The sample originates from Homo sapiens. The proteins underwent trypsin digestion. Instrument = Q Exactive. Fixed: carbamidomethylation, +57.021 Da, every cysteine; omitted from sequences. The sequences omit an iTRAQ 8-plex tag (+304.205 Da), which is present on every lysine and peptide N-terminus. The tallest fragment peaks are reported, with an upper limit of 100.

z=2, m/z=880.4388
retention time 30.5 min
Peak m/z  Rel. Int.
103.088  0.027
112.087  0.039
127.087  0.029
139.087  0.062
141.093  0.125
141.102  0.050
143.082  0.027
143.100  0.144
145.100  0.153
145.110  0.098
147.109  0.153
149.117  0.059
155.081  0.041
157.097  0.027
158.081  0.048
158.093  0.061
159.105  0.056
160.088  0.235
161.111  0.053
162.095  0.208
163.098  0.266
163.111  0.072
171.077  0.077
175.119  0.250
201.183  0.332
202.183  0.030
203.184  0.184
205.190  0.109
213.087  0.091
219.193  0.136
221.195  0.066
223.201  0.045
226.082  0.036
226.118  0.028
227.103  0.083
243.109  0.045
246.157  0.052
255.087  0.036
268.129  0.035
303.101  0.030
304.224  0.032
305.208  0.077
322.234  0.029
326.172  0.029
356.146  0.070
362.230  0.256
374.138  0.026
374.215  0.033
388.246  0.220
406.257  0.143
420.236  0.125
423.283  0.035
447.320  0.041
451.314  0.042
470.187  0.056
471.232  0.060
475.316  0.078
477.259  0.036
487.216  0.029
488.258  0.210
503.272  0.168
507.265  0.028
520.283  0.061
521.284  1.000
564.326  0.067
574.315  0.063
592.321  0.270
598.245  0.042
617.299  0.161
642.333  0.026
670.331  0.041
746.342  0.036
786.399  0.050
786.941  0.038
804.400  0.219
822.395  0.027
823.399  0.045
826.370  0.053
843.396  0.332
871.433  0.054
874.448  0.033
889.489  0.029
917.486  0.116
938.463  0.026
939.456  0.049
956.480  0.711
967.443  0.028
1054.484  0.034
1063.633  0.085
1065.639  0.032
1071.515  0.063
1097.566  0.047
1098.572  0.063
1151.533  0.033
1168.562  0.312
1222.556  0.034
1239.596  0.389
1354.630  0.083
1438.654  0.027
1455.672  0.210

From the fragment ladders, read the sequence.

The precursor at m/z 880.4388, charge 2+, has a neutral mass of 1758.863 Da.

y series, read from the C-terminus, starting from water plus a proton (19.018):
y1 175.119: +156.101 = R
y2 246.157: +71.038 = A
y3 374.215: +128.058 = Q
y4 488.258: +114.043 = N
y5 617.299: +129.041 = E
y6 746.342: +129.043 = E
y7 843.396: +97.054 = P
y8 956.480: +113.084 = L/I
y9 1071.515: +115.035 = D
y10 1168.562: +97.047 = P
y11 1239.596: +71.034 = A
y12 1354.630: +115.034 = D
How far from the last y ion to MH+? 405.24 = T with the terminal +304.21

In the b series, reading runs from the N-terminus and begins at a proton (1.007):
b1 406.257: +405.250 = T with the terminal +304.21
b2 521.284: +115.027 = D
b3 592.321: +71.037 = A
b5 804.400: +212.079 = possibly D + P (order not shown)
b6 917.486: +113.086 = L/I

The match is TDAPDLPEENQAR (calculated mass 1758.869 Da). The ladders do not distinguish L from I.

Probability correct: 99%
Interpreted peaks:
y1 175.119
y2 246.157
y3 374.215
y4 488.258
y5 617.299
y6 746.342
y7 843.396
y8 956.480
y9 1071.515
y10 1168.562
y11 1239.596
y12 1354.630
b1 406.257
b2 521.284
b3 592.321
b5 804.400
b6 917.486
y1-NH3 158.093
y4-NH3 471.232
y7-NH3 826.370
y8-H2O 938.463
y8-NH3 939.456
y9-NH3 1054.484
y10-NH3 1151.533
y11-NH3 1222.556
b2-H2O 503.272
b3-H2O 574.315
b5-H2O 786.399
a3 564.326
a6 889.489
parent-H2O 2+ 871.433
PD internal 213.087
PE internal 227.103
NQ internal 243.109
PDL internal 326.172
PEE internal 356.146
PEEN internal 470.187
PEENQ internal 598.245
R-NH3 immonium 112.087